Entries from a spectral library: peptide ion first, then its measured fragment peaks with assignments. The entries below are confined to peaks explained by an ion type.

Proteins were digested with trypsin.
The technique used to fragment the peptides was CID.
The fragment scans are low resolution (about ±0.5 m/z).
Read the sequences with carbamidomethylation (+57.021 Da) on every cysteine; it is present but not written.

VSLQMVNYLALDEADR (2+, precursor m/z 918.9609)
533.26 27 y9++
605.16 54 y5
718.18 41 y6
789.40 91 y7
790.49 25 y7 M+1
869.62 56 y15++
902.46 100 y8
1048.45 26 b9 or y9-NH3
1065.42 22 y9
1179.51 57 y10
1180.60 33 y10 M+1
1232.68 36 b11
1409.67 38 y12
Chance of being right: 99%